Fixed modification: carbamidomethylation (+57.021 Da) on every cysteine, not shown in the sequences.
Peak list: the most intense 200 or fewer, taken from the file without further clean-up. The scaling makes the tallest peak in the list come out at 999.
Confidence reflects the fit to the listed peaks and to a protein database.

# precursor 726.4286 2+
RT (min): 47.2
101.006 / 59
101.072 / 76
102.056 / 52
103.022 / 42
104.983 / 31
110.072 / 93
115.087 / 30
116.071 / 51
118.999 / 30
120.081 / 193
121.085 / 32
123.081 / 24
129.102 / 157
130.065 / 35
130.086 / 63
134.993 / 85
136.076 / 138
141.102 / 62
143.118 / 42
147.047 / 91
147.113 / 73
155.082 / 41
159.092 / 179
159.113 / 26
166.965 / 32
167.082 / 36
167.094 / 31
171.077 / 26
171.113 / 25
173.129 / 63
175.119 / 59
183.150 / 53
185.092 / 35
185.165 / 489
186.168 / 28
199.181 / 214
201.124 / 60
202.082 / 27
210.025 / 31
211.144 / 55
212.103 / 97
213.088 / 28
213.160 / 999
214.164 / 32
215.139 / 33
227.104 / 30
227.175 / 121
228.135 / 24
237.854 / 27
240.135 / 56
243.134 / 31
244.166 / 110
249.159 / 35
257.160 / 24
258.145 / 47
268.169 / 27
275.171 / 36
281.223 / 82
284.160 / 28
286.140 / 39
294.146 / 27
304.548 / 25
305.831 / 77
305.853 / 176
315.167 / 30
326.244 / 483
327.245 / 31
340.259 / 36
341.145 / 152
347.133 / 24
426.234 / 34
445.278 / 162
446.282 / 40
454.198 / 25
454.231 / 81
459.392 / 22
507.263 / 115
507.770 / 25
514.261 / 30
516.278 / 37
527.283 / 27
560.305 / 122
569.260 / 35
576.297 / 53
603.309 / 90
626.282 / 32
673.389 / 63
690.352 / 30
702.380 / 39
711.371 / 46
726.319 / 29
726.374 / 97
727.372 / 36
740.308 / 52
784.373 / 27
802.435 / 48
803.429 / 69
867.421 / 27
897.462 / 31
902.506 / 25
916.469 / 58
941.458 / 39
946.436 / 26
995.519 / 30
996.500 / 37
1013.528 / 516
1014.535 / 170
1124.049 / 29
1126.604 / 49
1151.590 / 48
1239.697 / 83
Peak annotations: 147.113 = y1 | 275.171 = y2 | 445.278 = y4 | 560.305 = y5 | 673.389 = y6 | 802.435 = y7 | 916.469 = y8 | 1013.528 = y9 | 507.263 = y9++ | 1126.604 = y10 | 1239.697 = y11 | 213.160 = b2 | 326.244 = b3 | 129.102 = y1-H2O | 130.086 = y1-NH3 | 257.160 = y2-H2O | 258.145 = y2-NH3 | 995.519 = y9-H2O | 996.500 = y9-NH3 | 185.165 = a2 | 143.118 = int(GL-CO) | 171.113 = int(GL) | 183.150 = int(LP-CO) | 199.181 = int(LL-CO) | 211.144 = int(LP) | 212.103 = int(PN) | 215.139 = int(EI-CO) | 227.175 = int(LL) | 243.134 = int(EI) | 286.140 = int(IDG) | 341.145 = int(PNE) | 454.231 = int(LPNE) | 569.260 = int(PNEID) | 626.282 = int(PNEIDG) | 101.072 = Q immonium | 102.056 = E immonium | 186.168 = a2 13C | 214.164 = b2 13C | 327.245 = b3 13C | 446.282 = y4 13C | 507.770 = y9++ 13C | 1014.535 = y9 13C
Peptide call: IVLLPNEIDGLQK
Conf.: 99%
Lower-ranked matches: nothing close
Modified residues: none
Molecular formula: C66H114N16O20
Monoisotopic mass: 1450.8395 Da
Mass error: +2.1 ppm
Share of listed intensity explained: 60%
Cleavages seen: 10 of 12
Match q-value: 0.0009
Neutral mass: 1450.843 Da
Stretches of unproven order: I1-V2, G10-L11

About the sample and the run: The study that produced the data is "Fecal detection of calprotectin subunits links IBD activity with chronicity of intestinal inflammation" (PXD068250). This sample is of Homo sapiens origin. The protease used was trypsin. The mass spectrometer used was Orbitrap Eclipse, with HCD as the fragmentation method.